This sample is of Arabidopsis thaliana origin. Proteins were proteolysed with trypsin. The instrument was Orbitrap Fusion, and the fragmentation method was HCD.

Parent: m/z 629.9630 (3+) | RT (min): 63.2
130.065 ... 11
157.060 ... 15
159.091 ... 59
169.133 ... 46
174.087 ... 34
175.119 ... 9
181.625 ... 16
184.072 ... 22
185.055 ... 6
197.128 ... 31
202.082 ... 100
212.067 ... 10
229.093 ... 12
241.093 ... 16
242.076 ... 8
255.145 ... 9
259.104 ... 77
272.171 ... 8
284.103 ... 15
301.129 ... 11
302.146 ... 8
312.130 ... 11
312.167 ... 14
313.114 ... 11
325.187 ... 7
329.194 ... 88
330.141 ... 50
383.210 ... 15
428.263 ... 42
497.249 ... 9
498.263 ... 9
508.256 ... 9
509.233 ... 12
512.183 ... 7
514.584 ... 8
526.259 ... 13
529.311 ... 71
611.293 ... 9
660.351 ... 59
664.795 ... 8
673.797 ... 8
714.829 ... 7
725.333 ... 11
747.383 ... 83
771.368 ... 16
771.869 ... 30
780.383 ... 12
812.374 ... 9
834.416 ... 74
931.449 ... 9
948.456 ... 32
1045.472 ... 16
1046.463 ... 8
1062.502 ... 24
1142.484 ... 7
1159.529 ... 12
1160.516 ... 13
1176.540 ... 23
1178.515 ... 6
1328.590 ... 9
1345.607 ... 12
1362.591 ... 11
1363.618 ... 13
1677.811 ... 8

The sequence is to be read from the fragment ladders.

Converting the precursor at m/z 629.9630 (3+) to neutral mass gives 1886.867 Da.

y ions, from the C-terminus, starting at water plus a proton (19.018):
y1 175.119: +156.101 = R
y2 272.171: +97.052 = P
y3 329.194: +57.023 = G
y4 428.263: +99.069 = V
y5 529.311: +101.048 = T
y6 660.351: +131.040 = M
y7 747.383: +87.032 = S
y8 834.416: +87.033 = S
y9 948.456: +114.040 = N
y10 1062.502: +114.046 = N
y11 1176.540: +114.038 = N
Between the last y ion and the whole peptide (MH+): 711.33 = unidentified residues

b fragments, read from the N-terminus, starting with one proton (1.007):
b2 202.082: +201.075 = a gap, perhaps N + S
b3 259.104: +57.022 = G
b4 330.141: +71.037 = A
b6 526.259: +196.118 = a gap, perhaps P + V

Joining the ladders at b 526.259 and y 1176.540: 186.08 = W

From these steps alone: <gap 201.075>GA<gap 196.118>WNNNSSMTVGPR.

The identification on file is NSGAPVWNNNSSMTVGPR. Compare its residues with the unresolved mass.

201.075: NS, 201.075 by calculation
196.118: PV, 196.121 by calculation
The whole peptide comes to 1886.869 Da, against 1886.867 measured.

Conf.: almost certain, 99%
Fragment annotation: immonium W at 159.091 | internal PV-CO at 169.133 | a2 at 174.087 | y1 at 175.119 | b2-H2O at 184.072 | b2-NH3 at 185.055 | internal PV at 197.128 | b2 at 202.082 | internal NN at 229.093 | b3-H2O at 241.093 | b3-NH3 at 242.076 | y2-NH3 at 255.145 | b3 at 259.104 | y2 at 272.171 | internal WN at 301.129 | a4 at 302.146 | b4-H2O at 312.130 | y3-NH3 at 312.167 | b4-NH3 at 313.114 | internal GAPV at 325.187 | y3 at 329.194 | b4 at 330.141 | internal PVW at 383.210 | y4 at 428.263 | internal PVWN at 497.249 | b6-H2O at 508.256 | b6-NH3 at 509.233 | b6 at 526.259 | y5 at 529.311 | internal PVWNN at 611.293 | y6 at 660.351 | internal PVWNNN at 725.333 | y7 at 747.383 | y14-NH3(2+) at 771.368 | y8 at 834.416 | y9 at 948.456 | y10-NH3 at 1045.472 | y10 at 1062.502 | y11-NH3 at 1159.529 | y11 at 1176.540 | y12-NH3 at 1345.607